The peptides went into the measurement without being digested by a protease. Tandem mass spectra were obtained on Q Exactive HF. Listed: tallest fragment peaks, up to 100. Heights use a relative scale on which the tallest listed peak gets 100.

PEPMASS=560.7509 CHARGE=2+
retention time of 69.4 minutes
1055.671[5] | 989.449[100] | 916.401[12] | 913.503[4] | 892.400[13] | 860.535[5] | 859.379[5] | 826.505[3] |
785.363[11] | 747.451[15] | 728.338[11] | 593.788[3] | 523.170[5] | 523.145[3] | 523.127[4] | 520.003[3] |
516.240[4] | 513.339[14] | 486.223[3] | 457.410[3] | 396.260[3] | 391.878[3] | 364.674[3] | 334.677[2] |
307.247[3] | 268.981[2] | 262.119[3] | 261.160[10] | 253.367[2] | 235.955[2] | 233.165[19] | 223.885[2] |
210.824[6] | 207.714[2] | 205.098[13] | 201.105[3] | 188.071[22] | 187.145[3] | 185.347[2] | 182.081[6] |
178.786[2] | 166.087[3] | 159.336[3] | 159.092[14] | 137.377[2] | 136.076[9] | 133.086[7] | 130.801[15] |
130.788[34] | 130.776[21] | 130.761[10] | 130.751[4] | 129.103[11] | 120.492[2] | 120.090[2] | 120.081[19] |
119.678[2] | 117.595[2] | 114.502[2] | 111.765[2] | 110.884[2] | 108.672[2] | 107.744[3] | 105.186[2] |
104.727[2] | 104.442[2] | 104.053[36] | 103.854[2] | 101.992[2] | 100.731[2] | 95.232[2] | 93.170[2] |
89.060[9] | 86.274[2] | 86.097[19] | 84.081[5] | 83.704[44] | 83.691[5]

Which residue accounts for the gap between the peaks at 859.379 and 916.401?
gap=57.022; residue=glycine (G); residue mass=57.021

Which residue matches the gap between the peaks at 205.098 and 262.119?
Gap 57.021: glycine (G), residue mass 57.021.

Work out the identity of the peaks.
[(989.449, "y8+"), (104.053, "imm. M"), (86.097, "imm. L/I"), (159.092, "imm. W"), (892.400, "y7+"), (205.098, "y1+"), (916.401, "b8+"), (728.338, "internal-PMRLDD"), (859.379, "b7+"), (516.240, "b4+"), (486.223, "y8-H2O++"), (262.119, "y2+"), (201.105, "a2+")]

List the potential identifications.
MPMRLDDGW (almost certain, 99%)

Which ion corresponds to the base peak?
The ion y8+ accounts for m/z 989.449: the last 8 residues (PMRLDDGW), charge 1+.

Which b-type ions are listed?
b4, b7 and b8.

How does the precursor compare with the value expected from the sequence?
The theoretical value, m/z 560.7493, yields a relative error of +2.8 ppm.

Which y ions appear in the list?
y1, y2, y7 and y8.